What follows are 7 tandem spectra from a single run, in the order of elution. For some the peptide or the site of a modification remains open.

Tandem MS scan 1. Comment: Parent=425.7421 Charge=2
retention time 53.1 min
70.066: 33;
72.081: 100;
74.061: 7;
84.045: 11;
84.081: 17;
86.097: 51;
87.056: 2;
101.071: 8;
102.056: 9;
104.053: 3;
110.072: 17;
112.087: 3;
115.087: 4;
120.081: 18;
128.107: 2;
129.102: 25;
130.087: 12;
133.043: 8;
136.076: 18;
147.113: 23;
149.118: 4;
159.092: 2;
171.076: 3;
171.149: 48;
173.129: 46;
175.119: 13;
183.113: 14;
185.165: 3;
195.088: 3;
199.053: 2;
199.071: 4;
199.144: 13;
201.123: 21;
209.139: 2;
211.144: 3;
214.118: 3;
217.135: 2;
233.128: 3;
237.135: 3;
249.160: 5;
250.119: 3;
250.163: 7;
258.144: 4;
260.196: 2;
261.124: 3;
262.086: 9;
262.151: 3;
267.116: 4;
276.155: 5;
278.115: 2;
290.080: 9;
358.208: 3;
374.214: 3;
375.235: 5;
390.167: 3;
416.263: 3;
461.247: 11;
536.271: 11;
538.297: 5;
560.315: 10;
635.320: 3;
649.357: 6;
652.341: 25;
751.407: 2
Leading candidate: VVNYSLR [0.80]; else TVIPYEK selected as M+1 [0.05]
Identified fragments for the leading candidate:
70.066: 33 none;
72.081: 100 imm V;
74.061: 7 none;
84.045: 11 none;
84.081: 17 none;
86.097: 51 imm L/I;
87.056: 2 imm N;
101.071: 8 none;
102.056: 9 none;
104.053: 3 none;
110.072: 17 none;
112.087: 3 imm R-NH3;
115.087: 4 none;
120.081: 18 none;
128.107: 2 none;
129.102: 25 none;
130.087: 12 none;
133.043: 8 none;
136.076: 18 imm Y;
147.113: 23 none;
149.118: 4 none;
159.092: 2 none;
171.076: 3 none;
171.149: 48 a2;
173.129: 46 internal SL-CO;
175.119: 13 y1;
183.113: 14 internal SL-H2O;
185.165: 3 none;
195.088: 3 none;
199.053: 2 none;
199.071: 4 none;
199.144: 13 b2;
201.123: 21 internal SL;
209.139: 2 none;
211.144: 3 none;
214.118: 3 internal VN;
217.135: 2 none;
233.128: 3 none;
237.135: 3 none;
249.160: 5 none;
250.119: 3 internal NY-CO;
250.163: 7 none;
258.144: 4 none;
260.196: 2 none;
261.124: 3 none;
262.086: 9 none;
262.151: 3 none;
267.116: 4 none;
276.155: 5 none;
278.115: 2 internal NY;
290.080: 9 none;
358.208: 3 y3-NH3;
374.214: 3 none;
375.235: 5 y3;
390.167: 3 none;
416.263: 3 none;
461.247: 11 none;
536.271: 11 none;
538.297: 5 y4;
560.315: 10 none;
635.320: 3 y5-NH3;
649.357: 6 none;
652.341: 25 y5;
751.407: 2 y6

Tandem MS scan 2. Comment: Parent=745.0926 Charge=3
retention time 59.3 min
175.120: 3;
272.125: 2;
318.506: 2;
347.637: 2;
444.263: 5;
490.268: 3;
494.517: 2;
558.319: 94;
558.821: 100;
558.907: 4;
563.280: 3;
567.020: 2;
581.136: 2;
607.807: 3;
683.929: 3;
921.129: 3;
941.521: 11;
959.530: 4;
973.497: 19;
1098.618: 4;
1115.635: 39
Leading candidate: not identified

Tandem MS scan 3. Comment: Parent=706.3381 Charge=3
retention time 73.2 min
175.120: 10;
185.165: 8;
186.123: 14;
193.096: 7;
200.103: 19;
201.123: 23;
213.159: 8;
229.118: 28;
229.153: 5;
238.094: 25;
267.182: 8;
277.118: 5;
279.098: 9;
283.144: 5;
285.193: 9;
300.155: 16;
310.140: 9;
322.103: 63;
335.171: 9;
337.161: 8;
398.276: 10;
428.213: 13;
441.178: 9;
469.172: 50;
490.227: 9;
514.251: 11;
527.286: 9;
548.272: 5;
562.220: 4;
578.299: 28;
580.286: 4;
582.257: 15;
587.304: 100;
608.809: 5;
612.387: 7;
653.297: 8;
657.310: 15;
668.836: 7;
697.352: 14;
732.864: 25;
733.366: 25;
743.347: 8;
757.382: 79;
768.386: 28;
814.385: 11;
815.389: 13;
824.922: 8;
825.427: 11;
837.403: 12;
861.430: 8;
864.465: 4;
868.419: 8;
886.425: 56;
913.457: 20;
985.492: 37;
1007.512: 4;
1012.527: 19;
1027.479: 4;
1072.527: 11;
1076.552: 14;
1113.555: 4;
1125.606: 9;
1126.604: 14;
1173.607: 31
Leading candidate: (carb)-DYFLAAGYPPDHDKHTVK [0.85]
Stretches of unproven order: D1-Y2, P10-D11, H12-D13, K14-K18
Identified fragments:
175.120: 10 none;
185.165: 8 none;
186.123: 14 none;
193.096: 7 none;
200.103: 19 internal AAG;
201.123: 23 none;
213.159: 8 none;
229.118: 28 none;
229.153: 5 y2-NH3;
238.094: 25 none;
267.182: 8 none;
277.118: 5 none;
279.098: 9 none;
283.144: 5 none;
285.193: 9 none;
300.155: 16 none;
310.140: 9 internal PPD;
322.103: 63 b2;
335.171: 9 none;
337.161: 8 none;
398.276: 10 none;
428.213: 13 none;
441.178: 9 a3;
469.172: 50 b3;
490.227: 9 none;
514.251: 11 none;
527.286: 9 none;
548.272: 5 none;
562.220: 4 none;
578.299: 28 y10-H2O++;
580.286: 4 none;
582.257: 15 b4;
587.304: 100 y10++;
608.809: 5 none;
612.387: 7 y5;
653.297: 8 b5;
657.310: 15 none;
668.836: 7 y11++;
697.352: 14 y12++;
732.864: 25 y13++;
733.366: 25 y13++ isotope;
743.347: 8 none;
757.382: 79 none;
768.386: 28 y14++;
814.385: 11 none;
815.389: 13 none;
824.922: 8 y15++;
825.427: 11 y15++ isotope;
837.403: 12 none;
861.430: 8 none;
864.465: 4 y7;
868.419: 8 none;
886.425: 56 none;
913.457: 20 none;
985.492: 37 none;
1007.512: 4 none;
1012.527: 19 none;
1027.479: 4 none;
1072.527: 11 none;
1076.552: 14 y9;
1113.555: 4 none;
1125.606: 9 none;
1126.604: 14 none;
1173.607: 31 y10

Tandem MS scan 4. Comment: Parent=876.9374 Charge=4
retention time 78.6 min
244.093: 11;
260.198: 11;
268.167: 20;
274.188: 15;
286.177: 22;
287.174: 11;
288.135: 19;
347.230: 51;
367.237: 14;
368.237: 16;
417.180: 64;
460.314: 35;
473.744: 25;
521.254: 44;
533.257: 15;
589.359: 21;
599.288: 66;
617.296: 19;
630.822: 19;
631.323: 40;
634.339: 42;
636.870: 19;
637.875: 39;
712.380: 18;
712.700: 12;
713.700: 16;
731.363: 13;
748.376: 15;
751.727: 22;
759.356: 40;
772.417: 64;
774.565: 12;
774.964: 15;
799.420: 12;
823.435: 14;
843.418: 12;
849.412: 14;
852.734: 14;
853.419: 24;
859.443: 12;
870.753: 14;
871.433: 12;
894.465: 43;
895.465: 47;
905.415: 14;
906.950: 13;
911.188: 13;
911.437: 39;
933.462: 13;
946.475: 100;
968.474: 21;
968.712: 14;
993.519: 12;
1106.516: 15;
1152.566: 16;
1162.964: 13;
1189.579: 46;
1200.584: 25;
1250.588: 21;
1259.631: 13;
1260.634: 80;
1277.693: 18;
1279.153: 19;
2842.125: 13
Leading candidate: AVNEIDKQLGFAHKETHGYLSGC(cam)PTNLGTGMR selected as M+3 [0.85]
Stretches of unproven order: A1-H13, K14-E15, T16-Y19, S21-G22, G28-R32
Identified fragments:
244.093: 11 none;
260.198: 11 none;
268.167: 20 none;
274.188: 15 none;
286.177: 22 none;
287.174: 11 none;
288.135: 19 none;
347.230: 51 none;
367.237: 14 none;
368.237: 16 none;
417.180: 64 none;
460.314: 35 none;
473.744: 25 y9++;
521.254: 44 y5;
533.257: 15 none;
589.359: 21 none;
599.288: 66 none;
617.296: 19 y6-NH3;
630.822: 19 none;
631.323: 40 none;
634.339: 42 y6;
636.870: 19 none;
637.875: 39 none;
712.380: 18 b13++;
712.700: 12 none;
713.700: 16 b19+++;
731.363: 13 y7-NH3;
748.376: 15 y7;
751.727: 22 none;
759.356: 40 none;
772.417: 64 none;
774.565: 12 none;
774.964: 15 none;
799.420: 12 b22+++;
823.435: 14 none;
843.418: 12 none;
849.412: 14 y8;
852.734: 14 b23+++;
853.419: 24 none;
859.443: 12 none;
870.753: 14 none;
871.433: 12 none;
894.465: 43 none;
895.465: 47 none;
905.415: 14 none;
906.950: 13 none;
911.188: 13 none;
911.437: 39 y17++;
933.462: 13 none;
946.475: 100 y9;
968.474: 21 none;
968.712: 14 none;
993.519: 12 b9-H2O;
1106.516: 15 y10;
1152.566: 16 none;
1162.964: 13 none;
1189.579: 46 b22-H2O++;
1200.584: 25 none;
1250.588: 21 y12;
1259.631: 13 none;
1260.634: 80 none;
1277.693: 18 none;
1279.153: 19 none;
2842.125: 13 none

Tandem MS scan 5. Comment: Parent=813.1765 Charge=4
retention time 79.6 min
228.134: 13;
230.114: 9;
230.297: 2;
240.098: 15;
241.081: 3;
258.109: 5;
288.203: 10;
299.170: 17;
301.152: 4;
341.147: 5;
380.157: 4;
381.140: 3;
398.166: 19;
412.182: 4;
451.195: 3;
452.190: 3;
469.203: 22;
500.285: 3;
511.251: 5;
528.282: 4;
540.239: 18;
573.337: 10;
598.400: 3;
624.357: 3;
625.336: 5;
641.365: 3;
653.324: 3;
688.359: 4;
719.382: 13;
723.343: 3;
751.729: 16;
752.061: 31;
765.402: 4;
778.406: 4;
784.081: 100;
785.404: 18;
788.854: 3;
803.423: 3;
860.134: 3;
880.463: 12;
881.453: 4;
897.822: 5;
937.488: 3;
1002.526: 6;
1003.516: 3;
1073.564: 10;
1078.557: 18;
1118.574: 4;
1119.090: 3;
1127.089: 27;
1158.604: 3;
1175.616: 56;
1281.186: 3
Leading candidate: EQTGAAINIPPPSVNKDELTVAGEKDGVAQAK selected as M+2 [0.90]
Protein match: K Homology domain-containing protein (NEMVEDRAFT_v1g211503, A7SFJ6) | Stretches of unproven order: E1-Q2, T3-I9, P12-V21, G23-K25, G27-K32
Identified fragments:
228.134: 13 internal IN;
230.114: 9 a2;
230.297: 2 none;
240.098: 15 b2-H2O;
241.081: 3 b2-NH3;
258.109: 5 b2;
288.203: 10 none;
299.170: 17 internal AIN;
301.152: 4 internal SVN;
341.147: 5 b3-H2O;
380.157: 4 none;
381.140: 3 none;
398.166: 19 b4-H2O;
412.182: 4 none;
451.195: 3 none;
452.190: 3 none;
469.203: 22 b5-H2O;
500.285: 3 none;
511.251: 5 none;
528.282: 4 y11-H2O++;
540.239: 18 b6-H2O;
573.337: 10 y6;
598.400: 3 none;
624.357: 3 none;
625.336: 5 none;
641.365: 3 none;
653.324: 3 b7-H2O;
688.359: 4 y7;
719.382: 13 y21+++;
723.343: 3 none;
751.729: 16 y22+++;
752.061: 31 y22+++ isotope;
765.402: 4 none;
778.406: 4 none;
784.081: 100 y23+++;
785.404: 18 none;
788.854: 3 none;
803.423: 3 none;
860.134: 3 none;
880.463: 12 b9-H2O;
881.453: 4 none;
897.822: 5 none;
937.488: 3 none;
1002.526: 6 y10;
1003.516: 3 none;
1073.564: 10 y11;
1078.557: 18 y21++;
1118.574: 4 y22-NH3++;
1119.090: 3 none;
1127.089: 27 y22++;
1158.604: 3 none;
1175.616: 56 y23++;
1281.186: 3 none

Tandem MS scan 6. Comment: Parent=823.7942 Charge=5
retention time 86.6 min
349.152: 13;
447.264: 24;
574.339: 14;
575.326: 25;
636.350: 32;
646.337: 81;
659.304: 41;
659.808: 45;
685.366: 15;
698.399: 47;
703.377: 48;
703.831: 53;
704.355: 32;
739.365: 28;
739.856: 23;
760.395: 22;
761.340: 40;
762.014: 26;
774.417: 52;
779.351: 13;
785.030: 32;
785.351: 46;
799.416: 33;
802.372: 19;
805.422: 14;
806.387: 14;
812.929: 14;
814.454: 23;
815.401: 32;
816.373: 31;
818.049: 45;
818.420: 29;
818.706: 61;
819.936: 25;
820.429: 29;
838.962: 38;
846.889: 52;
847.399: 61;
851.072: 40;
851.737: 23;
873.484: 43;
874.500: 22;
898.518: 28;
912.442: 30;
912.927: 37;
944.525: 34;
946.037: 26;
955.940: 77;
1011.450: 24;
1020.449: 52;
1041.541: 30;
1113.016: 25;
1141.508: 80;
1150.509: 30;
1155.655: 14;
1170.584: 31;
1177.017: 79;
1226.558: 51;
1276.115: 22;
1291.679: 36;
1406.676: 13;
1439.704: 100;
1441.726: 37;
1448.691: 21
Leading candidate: AVALGYQAVAMGDSNIVVAGGQESMSQAPHC(cam)C(cam)HMRPALK selected as M+3 [0.85]
Protein match: Acetyl-CoA acetyltransferase, cytosolic (NEMVEDRAFT_v1g169195, A7SD67) | Stretches of unproven order: A1-Y6, M11-N15, G21-Q22, S24-M25, S26-Q27, P29-K39
Identified fragments:
349.152: 13 internal GYQ;
447.264: 24 none;
574.339: 14 none;
575.326: 25 b6;
636.350: 32 none;
646.337: 81 none;
659.304: 41 none;
659.808: 45 none;
685.366: 15 b7-H2O;
698.399: 47 y6-NH3;
703.377: 48 b7;
703.831: 53 y11++;
704.355: 32 none;
739.365: 28 y12++;
739.856: 23 none;
760.395: 22 none;
761.340: 40 y20+++;
762.014: 26 none;
774.417: 52 b8;
779.351: 13 none;
785.030: 32 y21+++;
785.351: 46 none;
799.416: 33 none;
802.372: 19 none;
805.422: 14 none;
806.387: 14 none;
812.929: 14 none;
814.454: 23 none;
815.401: 32 none;
816.373: 31 none;
818.049: 45 y22+++;
818.420: 29 none;
818.706: 61 none;
819.936: 25 none;
820.429: 29 none;
838.962: 38 none;
846.889: 52 y14++;
847.399: 61 none;
851.072: 40 y23+++;
851.737: 23 none;
873.484: 43 b9;
874.500: 22 none;
898.518: 28 none;
912.442: 30 none;
912.927: 37 none;
944.525: 34 b10;
946.037: 26 none;
955.940: 77 y16++;
1011.450: 24 y17-H2O++;
1020.449: 52 y17++;
1041.541: 30 none;
1113.016: 25 y19++;
1141.508: 80 y20++;
1150.509: 30 none;
1155.655: 14 none;
1170.584: 31 none;
1177.017: 79 y21++;
1226.558: 51 y22++;
1276.115: 22 y23++;
1291.679: 36 none;
1406.676: 13 y11;
1439.704: 100 none;
1441.726: 37 none;
1448.691: 21 b15

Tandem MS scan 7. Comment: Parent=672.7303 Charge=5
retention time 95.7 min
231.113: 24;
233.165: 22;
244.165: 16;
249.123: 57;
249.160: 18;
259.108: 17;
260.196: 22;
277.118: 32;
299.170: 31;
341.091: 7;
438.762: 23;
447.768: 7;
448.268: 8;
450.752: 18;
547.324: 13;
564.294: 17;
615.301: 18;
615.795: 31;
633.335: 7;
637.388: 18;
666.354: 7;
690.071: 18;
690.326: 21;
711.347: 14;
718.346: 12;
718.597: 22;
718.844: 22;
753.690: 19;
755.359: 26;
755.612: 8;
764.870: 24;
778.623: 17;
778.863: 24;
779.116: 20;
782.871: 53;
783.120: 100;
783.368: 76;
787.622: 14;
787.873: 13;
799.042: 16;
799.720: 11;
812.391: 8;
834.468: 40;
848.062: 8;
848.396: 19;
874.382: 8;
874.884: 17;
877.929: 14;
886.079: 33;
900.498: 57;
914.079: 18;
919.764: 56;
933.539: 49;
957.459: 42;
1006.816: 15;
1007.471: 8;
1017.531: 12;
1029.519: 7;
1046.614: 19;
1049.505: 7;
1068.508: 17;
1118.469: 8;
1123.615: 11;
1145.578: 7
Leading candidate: LVEFLTNFHNDRTEDEQFNDEKTYLIK selected as M+1 [0.75]
Identified fragments:
231.113: 24 none;
233.165: 22 none;
244.165: 16 none;
249.123: 57 none;
249.160: 18 none;
259.108: 17 none;
260.196: 22 y2;
277.118: 32 none;
299.170: 31 none;
341.091: 7 none;
438.762: 23 y7-H2O++;
447.768: 7 y7++;
448.268: 8 y7++ isotope;
450.752: 18 none;
547.324: 13 none;
564.294: 17 none;
615.301: 18 none;
615.795: 31 none;
633.335: 7 none;
637.388: 18 y5;
666.354: 7 none;
690.071: 18 none;
690.326: 21 none;
711.347: 14 none;
718.346: 12 none;
718.597: 22 none;
718.844: 22 none;
753.690: 19 none;
755.359: 26 none;
755.612: 8 none;
764.870: 24 none;
778.623: 17 none;
778.863: 24 none;
779.116: 20 none;
782.871: 53 none;
783.120: 100 none;
783.368: 76 none;
787.622: 14 none;
787.873: 13 none;
799.042: 16 y19+++;
799.720: 11 none;
812.391: 8 none;
834.468: 40 none;
848.062: 8 y20+++;
848.396: 19 y20+++ isotope;
874.382: 8 none;
874.884: 17 none;
877.929: 14 none;
886.079: 33 y21+++;
900.498: 57 none;
914.079: 18 none;
919.764: 56 y22+++;
933.539: 49 none;
957.459: 42 y23+++;
1006.816: 15 none;
1007.471: 8 none;
1017.531: 12 none;
1029.519: 7 none;
1046.614: 19 none;
1049.505: 7 y25+++;
1068.508: 17 none;
1118.469: 8 none;
1123.615: 11 none;
1145.578: 7 none

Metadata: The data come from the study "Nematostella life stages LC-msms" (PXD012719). Taxonomy: Nematostella vectensis. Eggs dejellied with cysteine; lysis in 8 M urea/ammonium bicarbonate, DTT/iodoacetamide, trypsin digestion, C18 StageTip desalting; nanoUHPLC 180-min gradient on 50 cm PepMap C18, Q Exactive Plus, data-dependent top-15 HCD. Proteolytic enzyme: trypsin. Fragment ions were generated by HCD.